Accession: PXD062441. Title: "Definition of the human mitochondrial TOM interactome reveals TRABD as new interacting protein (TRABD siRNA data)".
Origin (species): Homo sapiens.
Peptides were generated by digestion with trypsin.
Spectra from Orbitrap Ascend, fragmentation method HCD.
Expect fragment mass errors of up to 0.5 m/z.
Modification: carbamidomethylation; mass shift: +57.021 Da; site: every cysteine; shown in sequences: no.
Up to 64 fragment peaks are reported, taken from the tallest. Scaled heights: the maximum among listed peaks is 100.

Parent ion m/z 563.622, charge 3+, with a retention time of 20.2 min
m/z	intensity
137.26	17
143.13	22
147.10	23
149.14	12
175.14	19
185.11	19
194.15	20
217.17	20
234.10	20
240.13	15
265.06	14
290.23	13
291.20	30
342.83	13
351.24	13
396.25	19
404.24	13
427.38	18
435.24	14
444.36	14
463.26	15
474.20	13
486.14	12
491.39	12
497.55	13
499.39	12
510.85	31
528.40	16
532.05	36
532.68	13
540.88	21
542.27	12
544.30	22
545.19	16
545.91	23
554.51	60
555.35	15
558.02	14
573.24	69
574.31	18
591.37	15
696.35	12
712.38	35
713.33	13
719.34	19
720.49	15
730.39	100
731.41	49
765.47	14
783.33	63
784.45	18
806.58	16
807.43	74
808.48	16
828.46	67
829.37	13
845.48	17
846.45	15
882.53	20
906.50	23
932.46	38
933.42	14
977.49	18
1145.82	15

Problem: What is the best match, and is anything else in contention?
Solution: DK(+8.01)YEPAAVSEQGDK(+8.01)K(+8.01)
Confidence: near certain
Lower-ranked matches: n/a

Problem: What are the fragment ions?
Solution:
mz,ion
234.10,b2-H2O
291.20,y2
404.24,y7 2+
463.26,y4
540.88,b10-H2O 2+
544.30,b4
573.24,y11 2+
591.37,y5
712.38,b6
713.33,b6 isotope
719.34,y13 2+
783.33,b7
784.45,b7 isotope
807.43,y7
808.48,y7 isotope
882.53,b8
906.50,y8
977.49,y9